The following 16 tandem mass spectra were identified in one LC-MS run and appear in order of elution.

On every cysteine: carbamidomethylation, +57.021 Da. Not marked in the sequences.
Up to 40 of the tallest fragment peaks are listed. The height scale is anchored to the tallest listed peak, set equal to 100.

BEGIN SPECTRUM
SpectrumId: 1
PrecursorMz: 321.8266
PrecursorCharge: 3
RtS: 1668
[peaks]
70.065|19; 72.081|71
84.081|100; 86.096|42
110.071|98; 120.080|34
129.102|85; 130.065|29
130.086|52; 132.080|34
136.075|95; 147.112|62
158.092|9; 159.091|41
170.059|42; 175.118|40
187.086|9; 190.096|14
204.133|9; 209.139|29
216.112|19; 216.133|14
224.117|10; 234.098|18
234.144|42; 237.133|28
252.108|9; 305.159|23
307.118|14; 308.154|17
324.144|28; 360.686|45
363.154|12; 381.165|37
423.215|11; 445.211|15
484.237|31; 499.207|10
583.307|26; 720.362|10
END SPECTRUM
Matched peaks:
ion	m/z
y1 +K	147.11
y2 +S	234.14
y4 +YS	484.24
y5 +V	583.31
y6 +H	720.36
y6²⁺	360.69
b3 +GWH	381.17
y1-H2O	129.10
y1-NH3	130.09
y2-H2O	216.13
y7-NH3²⁺	445.21
b3-H2O	363.15
a2	216.11
HV-CO internal	209.14
HV internal	237.13
WH internal	324.14
WHV internal	423.22
immonium V	72.08
immonium K-NH3	84.08
immonium H	110.07
immonium Y	136.08
immonium W	159.09
ID: GWHVYSSK
Reliability: 99%
Not ruled out: none

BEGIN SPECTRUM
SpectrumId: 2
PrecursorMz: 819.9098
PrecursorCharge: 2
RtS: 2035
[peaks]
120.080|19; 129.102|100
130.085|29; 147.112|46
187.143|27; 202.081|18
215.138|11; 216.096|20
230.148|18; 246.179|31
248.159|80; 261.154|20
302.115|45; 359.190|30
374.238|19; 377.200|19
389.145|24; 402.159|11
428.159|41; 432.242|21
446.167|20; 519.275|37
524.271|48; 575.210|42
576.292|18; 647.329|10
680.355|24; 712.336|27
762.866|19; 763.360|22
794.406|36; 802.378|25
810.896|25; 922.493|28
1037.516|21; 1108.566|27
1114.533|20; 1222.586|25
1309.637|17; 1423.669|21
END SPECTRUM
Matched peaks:
ion	m/z
y1 +K	147.11
y2 +T	248.16
y3 +E	377.20
y4 +F	524.27
y6 +GV	680.36
y7 +N	794.41
y8 +K	922.49
y9 +D	1037.52
y9²⁺	519.28
y10 +A	1108.57
y11 +N	1222.59
y12 +S	1309.64
y13 +N	1423.67
y13²⁺	712.34
y14²⁺ +T	762.87
b2 +LT	215.14
b11	1114.53
y1-H2O	129.10
y1-NH3	130.09
y2-H2O	230.15
y3-H2O	359.19
a2	187.14
p-NH3²⁺	810.90
NS internal	202.08
TN internal	216.10
immonium F	120.08
ID: LTNSNADKNGVFETK isolated at M+1
Reliability: 99%
Not ruled out: none

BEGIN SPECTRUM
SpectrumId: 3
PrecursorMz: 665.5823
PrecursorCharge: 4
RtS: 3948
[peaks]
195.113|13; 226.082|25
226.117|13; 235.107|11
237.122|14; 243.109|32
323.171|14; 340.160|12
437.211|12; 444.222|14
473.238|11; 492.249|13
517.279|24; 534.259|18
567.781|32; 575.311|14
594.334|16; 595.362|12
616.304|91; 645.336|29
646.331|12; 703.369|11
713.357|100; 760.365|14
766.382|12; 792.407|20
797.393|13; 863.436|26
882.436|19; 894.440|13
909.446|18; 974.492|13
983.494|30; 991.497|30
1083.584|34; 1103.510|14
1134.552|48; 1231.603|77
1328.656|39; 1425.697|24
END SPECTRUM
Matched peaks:
ion	m/z
y5	594.33
y6³⁺ +D	237.12
y8 +EA	909.45
y10 +PQ	1134.55
y10²⁺	567.78
y11 +P	1231.60
y11²⁺	616.30
y12 +P	1328.66
y13 +P	1425.70
y13²⁺	713.36
b2 +NQ	243.11
b3 +P	340.16
b4 +P	437.21
b5 +P	534.26
b2-NH3	226.08
PP internal	195.11
QP internal	226.12
FS internal	235.11
QPP internal	323.17
FAQP internal	444.22
PPPPQ internal	517.28
PPPPQQ internal	645.34
ID: NQPPPPQQFAQPPPPQEADRFSGK isolated at M+1
Reliability: 90%
Not ruled out: none

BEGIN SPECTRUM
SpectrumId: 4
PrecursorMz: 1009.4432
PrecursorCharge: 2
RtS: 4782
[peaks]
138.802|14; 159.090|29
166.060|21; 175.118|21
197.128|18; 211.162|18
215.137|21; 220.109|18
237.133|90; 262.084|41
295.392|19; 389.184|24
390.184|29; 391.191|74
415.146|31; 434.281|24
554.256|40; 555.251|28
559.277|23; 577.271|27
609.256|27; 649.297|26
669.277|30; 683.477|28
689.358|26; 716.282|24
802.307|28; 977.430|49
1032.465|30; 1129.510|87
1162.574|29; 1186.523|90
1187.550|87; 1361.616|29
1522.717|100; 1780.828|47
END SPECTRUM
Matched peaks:
ion	m/z
y1 +R	175.12
y3 +SE	391.19
y4 +Y	554.26
y5 +D	669.28
y8 +SYI	1032.47
y9 +P	1129.51
y10 +G	1186.52
a2	215.14
PSDD internal	415.15
ID: LEPSDDSSGPSYIDYSER isolated at M+1
Reliability: 90%
Not ruled out: none

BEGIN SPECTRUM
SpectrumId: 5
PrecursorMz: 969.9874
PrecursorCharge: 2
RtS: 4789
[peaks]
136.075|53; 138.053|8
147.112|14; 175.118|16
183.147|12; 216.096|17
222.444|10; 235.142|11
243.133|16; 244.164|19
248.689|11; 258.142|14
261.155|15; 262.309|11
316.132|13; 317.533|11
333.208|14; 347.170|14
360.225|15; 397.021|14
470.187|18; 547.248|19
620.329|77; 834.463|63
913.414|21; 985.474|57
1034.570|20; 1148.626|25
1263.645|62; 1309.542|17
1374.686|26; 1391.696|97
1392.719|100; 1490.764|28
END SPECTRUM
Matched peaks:
ion	m/z
y1 +R	175.12
y6	620.33
y8 +TI	834.46
y10 +SL	1034.57
y11 +N	1148.63
y12 +D	1263.65
y13 +Q	1391.70
y14 +V	1490.76
b5	547.25
y13-NH3	1374.69
b3-H2O	316.13
TN internal	216.10
ISG internal	258.14
ID: MTTNVQDNSLTISGTISR isolated at M+1
Reliability: 90%
Not ruled out: none

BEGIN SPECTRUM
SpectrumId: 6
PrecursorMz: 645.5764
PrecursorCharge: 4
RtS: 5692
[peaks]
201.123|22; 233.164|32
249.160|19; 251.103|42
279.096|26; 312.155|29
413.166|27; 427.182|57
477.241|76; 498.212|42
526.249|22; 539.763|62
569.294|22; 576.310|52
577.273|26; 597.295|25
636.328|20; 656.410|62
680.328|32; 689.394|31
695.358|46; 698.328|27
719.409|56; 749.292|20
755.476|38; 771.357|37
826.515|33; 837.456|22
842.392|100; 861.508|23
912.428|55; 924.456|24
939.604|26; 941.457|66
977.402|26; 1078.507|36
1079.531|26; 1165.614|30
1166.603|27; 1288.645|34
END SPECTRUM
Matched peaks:
ion	m/z
y5	577.27
y7 +GH	771.36
y8 +A	842.39
y9 +V	941.46
y10 +H	1078.51
y10²⁺	539.76
y12 +PL	1288.65
y13²⁺ +T	695.36
b5	498.21
b6 +V	597.30
b7 +T	698.33
b9 +VD	912.43
y12-NH3²⁺	636.33
b7-H2O	680.33
a6	569.29
VT internal	201.12
DY-CO internal	251.10
DY internal	279.10
PVD internal	312.16
PVDD internal	427.18
PVDDV internal	526.25
ID: APVDDVTVDYLTPLHVAGHCGNVK isolated at M+2
Reliability: 90%
Not ruled out: none

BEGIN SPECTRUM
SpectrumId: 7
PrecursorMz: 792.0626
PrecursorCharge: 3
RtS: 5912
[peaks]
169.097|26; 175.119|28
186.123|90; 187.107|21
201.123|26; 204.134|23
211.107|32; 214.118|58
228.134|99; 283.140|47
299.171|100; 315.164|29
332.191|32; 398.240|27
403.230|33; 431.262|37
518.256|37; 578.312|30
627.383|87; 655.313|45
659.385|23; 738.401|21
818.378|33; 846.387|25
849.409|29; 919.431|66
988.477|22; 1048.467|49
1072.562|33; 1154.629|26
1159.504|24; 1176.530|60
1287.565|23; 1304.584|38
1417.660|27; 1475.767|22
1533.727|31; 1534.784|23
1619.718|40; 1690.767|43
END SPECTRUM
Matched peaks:
ion	m/z
y1 +R	175.12
y3 +ID	403.23
y4 +D	518.26
y5 +H	655.31
y6 +Y	818.38
y7 +T	919.43
y8 +E	1048.47
y9 +Q	1176.53
y10 +Q	1304.58
y11 +L	1417.66
y13 +SD	1619.72
y14 +A	1690.77
y17²⁺ +VSV	988.48
b2 +VQ	228.13
b3 +A	299.17
b4 +V	398.24
y9-NH3	1159.50
y10-NH3	1287.57
b2-NH3	211.11
VS-H2O internal	169.10
VS internal	187.11
ID: VQAVVSVASDLQQETYHDIDR isolated at M+1
Reliability: 99%
Not ruled out: none

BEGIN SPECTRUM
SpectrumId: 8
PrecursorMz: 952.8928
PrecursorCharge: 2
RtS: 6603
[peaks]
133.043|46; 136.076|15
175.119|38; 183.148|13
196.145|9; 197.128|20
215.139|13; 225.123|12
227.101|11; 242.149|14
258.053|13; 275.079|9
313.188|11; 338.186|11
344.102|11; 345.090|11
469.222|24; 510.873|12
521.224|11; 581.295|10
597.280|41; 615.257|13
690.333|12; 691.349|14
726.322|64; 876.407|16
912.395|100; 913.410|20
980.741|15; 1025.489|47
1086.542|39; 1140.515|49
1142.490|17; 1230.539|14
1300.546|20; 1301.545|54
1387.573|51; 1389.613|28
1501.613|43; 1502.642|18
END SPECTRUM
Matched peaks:
ion	m/z
y1 +R	175.12
y2 +Y	338.19
y3 +M	469.22
y4 +Q	597.28
y5 +E	726.32
y6 +W	912.40
y7 +L	1025.49
y8 +D	1140.52
y9 +C	1300.55
y10 +S	1387.57
y11 +N	1501.61
b2-H2O	225.12
a2	215.14
CN internal	275.08
immonium C(cam)	133.04
immonium Y	136.08
y9 M+1	1301.55
ID: ELCNSCDLWEQMYR isolated at M+1
Reliability: 99%
Not ruled out: none

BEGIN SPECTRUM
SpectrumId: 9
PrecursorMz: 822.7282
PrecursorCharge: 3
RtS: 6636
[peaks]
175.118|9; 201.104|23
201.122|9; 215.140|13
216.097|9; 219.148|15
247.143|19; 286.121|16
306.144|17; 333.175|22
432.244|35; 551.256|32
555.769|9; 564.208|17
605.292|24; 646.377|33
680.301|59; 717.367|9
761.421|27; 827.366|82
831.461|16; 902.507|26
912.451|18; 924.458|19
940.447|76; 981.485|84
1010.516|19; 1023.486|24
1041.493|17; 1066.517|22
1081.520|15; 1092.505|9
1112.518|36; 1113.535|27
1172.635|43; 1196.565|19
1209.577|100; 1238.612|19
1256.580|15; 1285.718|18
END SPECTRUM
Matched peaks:
ion	m/z
y3 +GEK	333.18
y4 +V	432.24
y6 +TI	646.38
y8 +YD	924.46
y9 +G	981.49
y10 +M	1112.52
y11 +P	1209.58
y11²⁺	605.29
b5	551.26
b6 +E	680.30
b7 +F	827.37
b8 +I	940.45
b9 +T	1041.49
b11 +SQ	1256.58
b9-H2O	1023.49
b10-H2O²⁺	555.77
a8	912.45
IT internal	215.14
SQ internal	216.10
PMG internal	286.12
PMGYD internal	564.21
ID: DANIHEFITSQPMGYDTIVGEK isolated at M+1
Reliability: 99%
Not ruled out: none

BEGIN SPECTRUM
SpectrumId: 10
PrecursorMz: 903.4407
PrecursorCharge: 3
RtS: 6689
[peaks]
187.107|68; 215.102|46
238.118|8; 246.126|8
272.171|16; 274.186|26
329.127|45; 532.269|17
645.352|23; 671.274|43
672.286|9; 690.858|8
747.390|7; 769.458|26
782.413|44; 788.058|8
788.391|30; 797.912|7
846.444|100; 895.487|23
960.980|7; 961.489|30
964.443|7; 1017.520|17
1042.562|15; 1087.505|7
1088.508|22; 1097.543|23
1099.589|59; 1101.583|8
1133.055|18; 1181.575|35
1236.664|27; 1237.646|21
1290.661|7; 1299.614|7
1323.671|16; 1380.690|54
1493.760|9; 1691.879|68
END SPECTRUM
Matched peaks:
ion	m/z
y2 +VR	274.19
y4 +EE	532.27
y5 +L	645.35
y6 +H	782.41
y7 +I	895.49
y8 +F	1042.56
y9 +G	1099.59
y11 +SH	1323.67
y12 +G	1380.69
y12²⁺	690.86
y13 +L	1493.76
y13²⁺	747.39
y14²⁺ +T	797.91
y15 +P	1691.88
y15²⁺	846.44
y17²⁺ +ND	960.98
y18²⁺ +L	1017.52
y19²⁺ +C	1097.54
y20²⁺ +A	1133.06
y21²⁺ +P	1181.58
y21³⁺	788.06
b2 +DV	215.10
b20²⁺	1088.51
a2	187.11
PAC internal	329.13
PACLND internal	671.27
y21³⁺ M+1	788.39
y17²⁺ M+1	961.49
ID: DVMPACLNDPTLGSHGFIHLEEVR isolated at M+1
Reliability: 99%
Not ruled out: none

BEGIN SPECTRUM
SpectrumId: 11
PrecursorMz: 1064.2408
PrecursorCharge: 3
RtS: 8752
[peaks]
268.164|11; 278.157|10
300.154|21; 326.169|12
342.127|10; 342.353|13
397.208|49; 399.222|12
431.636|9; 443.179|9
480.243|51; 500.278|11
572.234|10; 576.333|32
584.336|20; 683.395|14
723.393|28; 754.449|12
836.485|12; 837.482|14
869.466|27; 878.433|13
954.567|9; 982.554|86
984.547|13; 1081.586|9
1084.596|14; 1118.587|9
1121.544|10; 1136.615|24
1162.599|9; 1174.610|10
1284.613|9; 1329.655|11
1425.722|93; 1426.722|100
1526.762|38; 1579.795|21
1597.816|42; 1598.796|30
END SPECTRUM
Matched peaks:
ion	m/z
y5	576.33
y6 +F	723.39
y7 +L	836.49
y9 +TF	1084.60
y12 +PDE	1425.72
y13 +T	1526.76
y14 +A	1597.82
b3 +EAV	300.15
b4 +V	399.22
b7 +NKI	754.45
b8 +D	869.47
b9 +I	982.55
b11 +PG	1136.62
y14-H2O	1579.80
IPG internal	268.16
DIP internal	326.17
PDE internal	342.13
PGLE internal	397.21
TPDE internal	443.18
y7 M+1	837.48
y12 M+1	1426.72
ID: EAVVNKIDIPGLETIATPDETFLFTTNIK isolated at M+1
Reliability: 90%
Not ruled out: none

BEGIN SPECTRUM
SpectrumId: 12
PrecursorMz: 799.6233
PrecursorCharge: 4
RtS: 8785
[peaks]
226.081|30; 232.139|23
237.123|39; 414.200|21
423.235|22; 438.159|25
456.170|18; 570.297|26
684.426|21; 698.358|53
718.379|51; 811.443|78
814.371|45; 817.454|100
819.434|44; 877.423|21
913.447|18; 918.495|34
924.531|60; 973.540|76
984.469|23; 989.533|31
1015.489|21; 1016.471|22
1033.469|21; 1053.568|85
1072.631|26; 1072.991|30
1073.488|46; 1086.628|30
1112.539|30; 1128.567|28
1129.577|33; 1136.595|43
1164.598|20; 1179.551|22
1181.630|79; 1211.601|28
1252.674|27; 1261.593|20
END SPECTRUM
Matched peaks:
ion	m/z
y6	814.37
y7 +V	913.45
y8 +A	984.47
y9 +Q	1112.54
y10 +V	1211.60
y14²⁺	877.42
y16²⁺ +EF	1015.49
y17²⁺ +D	1072.99
y19²⁺ +NV	1179.55
b2-H2O	226.08
b4-H2O	456.17
b17-NH3²⁺	1033.47
y17²⁺ M+1	1073.49
ID: ENETVTYNVDEFYEHLVQAVSECYKK isolated at M+1
Reliability: 90%
Not ruled out: none

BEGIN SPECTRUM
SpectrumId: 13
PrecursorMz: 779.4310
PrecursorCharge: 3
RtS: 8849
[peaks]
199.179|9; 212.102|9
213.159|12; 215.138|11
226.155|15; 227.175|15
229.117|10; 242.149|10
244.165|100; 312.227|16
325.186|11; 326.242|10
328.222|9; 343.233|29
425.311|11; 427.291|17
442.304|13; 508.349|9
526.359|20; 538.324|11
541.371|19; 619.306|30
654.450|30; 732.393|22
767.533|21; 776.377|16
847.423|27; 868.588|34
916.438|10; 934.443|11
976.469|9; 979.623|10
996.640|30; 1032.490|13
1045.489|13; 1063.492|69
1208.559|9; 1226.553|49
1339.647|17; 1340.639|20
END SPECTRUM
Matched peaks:
ion	m/z
y2 +PK	244.17
y3 +V	343.23
y4 +V	442.30
y5 +V	541.37
y6 +L	654.45
y7 +L	767.53
y8 +T	868.59
y9 +Q	996.64
b5	619.31
b6 +L	732.39
b7 +D	847.42
b8 +S	934.44
b9 +E	1063.49
b10 +Y	1226.55
b11 +L	1339.65
y2-H2O	226.16
y9-NH3	979.62
b8-H2O	916.44
b9-H2O	1045.49
b10-H2O	1208.56
b13-NH3²⁺	776.38
LL-CO internal	199.18
VL internal	213.16
TL internal	215.14
LL internal	227.18
LD internal	229.12
LQ internal	242.15
LVV internal	312.23
LLV internal	326.24
TLL internal	328.22
LLVV internal	425.31
TLLV internal	427.29
b11 M+1	1340.64
ID: KEDFVLDSEYLQTLLVVVPK isolated at M+1
Reliability: 99%
Not ruled out: none

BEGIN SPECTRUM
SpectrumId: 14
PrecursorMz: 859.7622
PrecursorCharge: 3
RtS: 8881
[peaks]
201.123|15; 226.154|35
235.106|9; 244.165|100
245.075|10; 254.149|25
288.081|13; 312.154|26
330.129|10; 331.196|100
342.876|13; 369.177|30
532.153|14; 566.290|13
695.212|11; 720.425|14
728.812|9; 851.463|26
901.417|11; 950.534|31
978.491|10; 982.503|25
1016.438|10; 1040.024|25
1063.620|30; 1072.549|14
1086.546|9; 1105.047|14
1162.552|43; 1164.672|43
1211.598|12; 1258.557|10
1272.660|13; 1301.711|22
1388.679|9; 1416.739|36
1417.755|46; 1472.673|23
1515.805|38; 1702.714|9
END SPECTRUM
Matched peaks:
ion	m/z
y2 +PK	244.17
y3 +S	331.20
y6 +YLI	720.43
y7 +M	851.46
y8 +V	950.53
y9 +I	1063.62
y10 +T	1164.67
y11 +H	1301.71
y12 +D	1416.74
y13 +V	1515.81
y17²⁺	982.50
y18²⁺ +D	1040.02
y21²⁺ +VDE	1211.60
b3 +GPV	254.15
b4 +D	369.18
a3	226.15
IS internal	201.12
DE internal	245.08
DGD internal	288.08
PVD internal	312.15
ID: GPVDEDGDYIVDHTIVMYLISPK isolated at M+1
Reliability: 99%
Not ruled out: none

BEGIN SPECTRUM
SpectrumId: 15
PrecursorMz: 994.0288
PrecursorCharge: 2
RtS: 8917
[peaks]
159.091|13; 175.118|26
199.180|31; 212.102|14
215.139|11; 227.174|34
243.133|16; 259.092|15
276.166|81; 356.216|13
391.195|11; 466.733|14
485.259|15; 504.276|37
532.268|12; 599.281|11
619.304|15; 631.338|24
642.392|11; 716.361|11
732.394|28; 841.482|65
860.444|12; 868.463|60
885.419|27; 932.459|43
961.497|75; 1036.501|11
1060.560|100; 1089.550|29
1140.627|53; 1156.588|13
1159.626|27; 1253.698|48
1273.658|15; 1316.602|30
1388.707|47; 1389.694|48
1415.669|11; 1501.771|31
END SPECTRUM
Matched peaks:
ion	m/z
y1 +R	175.12
y2 +T	276.17
y3 +D	391.20
y4 +L	504.28
y5 +D	619.30
y6 +L	732.39
y7 +Q	860.44
y8 +T	961.50
y9 +V	1060.56
y10 +V	1159.63
y11 +N	1273.66
y12 +D	1388.71
y13 +L	1501.77
b2 +LL	227.17
b3 +E	356.22
b4 +E	485.26
a2	199.18
LE-CO internal	215.14
LE internal	243.13
EE internal	259.09
ID: LLEELDNVVTQLDLDTR isolated at M+1
Reliability: 99%
Not ruled out: none

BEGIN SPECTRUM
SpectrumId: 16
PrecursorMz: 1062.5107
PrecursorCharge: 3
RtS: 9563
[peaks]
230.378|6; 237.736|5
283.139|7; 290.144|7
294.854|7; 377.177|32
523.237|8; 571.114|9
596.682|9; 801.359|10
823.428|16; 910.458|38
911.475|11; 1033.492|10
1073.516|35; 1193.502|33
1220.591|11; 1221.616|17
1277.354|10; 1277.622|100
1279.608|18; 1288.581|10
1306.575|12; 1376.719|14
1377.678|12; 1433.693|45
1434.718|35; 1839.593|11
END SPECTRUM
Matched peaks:
ion	m/z
y2 +DR	290.14
y3 +S	377.18
y7	823.43
y8 +S	910.46
y9 +Y	1073.52
y10 +F	1220.59
y11 +G	1277.62
y13 +GV	1433.69
b12	1193.50
b13 +L	1306.58
b13-H2O	1288.58
ID: LGEASSATEMTDLIGQFGVGFYSSFLVSDR isolated at M+1
Reliability: 90%
Not ruled out: none

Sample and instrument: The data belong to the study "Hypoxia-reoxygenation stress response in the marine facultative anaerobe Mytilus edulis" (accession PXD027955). The specimen is from Mytilus edulis. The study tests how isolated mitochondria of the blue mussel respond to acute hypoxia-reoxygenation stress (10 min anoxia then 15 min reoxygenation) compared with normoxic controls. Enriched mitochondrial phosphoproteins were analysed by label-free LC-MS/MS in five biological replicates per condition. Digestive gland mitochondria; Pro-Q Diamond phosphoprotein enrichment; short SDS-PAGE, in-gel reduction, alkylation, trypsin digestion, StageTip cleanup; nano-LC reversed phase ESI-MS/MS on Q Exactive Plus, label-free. Proteins were subjected to digestion with trypsin.